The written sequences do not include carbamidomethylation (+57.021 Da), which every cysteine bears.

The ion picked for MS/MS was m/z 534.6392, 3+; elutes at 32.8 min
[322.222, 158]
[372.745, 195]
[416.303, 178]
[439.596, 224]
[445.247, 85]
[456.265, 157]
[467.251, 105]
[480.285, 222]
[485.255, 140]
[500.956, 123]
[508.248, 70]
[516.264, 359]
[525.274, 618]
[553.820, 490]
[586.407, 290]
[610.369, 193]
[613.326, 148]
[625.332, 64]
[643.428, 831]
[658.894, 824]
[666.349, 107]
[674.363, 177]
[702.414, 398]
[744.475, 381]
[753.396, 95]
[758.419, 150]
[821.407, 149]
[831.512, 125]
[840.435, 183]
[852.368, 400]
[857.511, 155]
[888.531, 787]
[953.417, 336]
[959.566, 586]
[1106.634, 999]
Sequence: TPSPIFAGSTGGLLRK
How sure: 99%
Error: +1.3 ppm; Intensity explained: 71%; Bonds covered: 12 of 15; Observed mass: 1600.896 Da
Assignments:
[322.222, 158] [y6(2+)]
[372.745, 195] [y7(2+)]
[416.303, 178] [y3]
[439.596, 224] [y13(3+)]
[445.247, 85] [SPIF internal]
[456.265, 157] [?]
[467.251, 105] [?]
[480.285, 222] [y10(2+)]
[485.255, 140] [?]
[500.956, 123] [y15(3+)]
[508.248, 70] [?]
[516.264, 359] [?]
[525.274, 618] [?]
[553.820, 490] [y11(2+)]
[586.407, 290] [y5]
[610.369, 193] [y12(2+)]
[613.326, 148] [?]
[625.332, 64] [b6-18]
[643.428, 831] [y6]
[658.894, 824] [y13(2+)]
[666.349, 107] [?]
[674.363, 177] [?]
[702.414, 398] [y14(2+)]
[744.475, 381] [y7]
[753.396, 95] [b8-18]
[758.419, 150] [?]
[821.407, 149] [?]
[831.512, 125] [y8]
[840.435, 183] [b9-18]
[852.368, 400] [?]
[857.511, 155] [?]
[888.531, 787] [y9]
[953.417, 336] [?]
[959.566, 586] [y10]
[1106.634, 999] [y11]

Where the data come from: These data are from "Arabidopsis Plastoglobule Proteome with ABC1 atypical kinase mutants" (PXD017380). The sample material stems from Arabidopsis thaliana. Sample conditions: strain: Col-0; time: 2.5 weeks growth; medium: soil, 16 hour photoperiod. The proteins had been digested by trypsin. Instrument of acquisition: Q Exactive.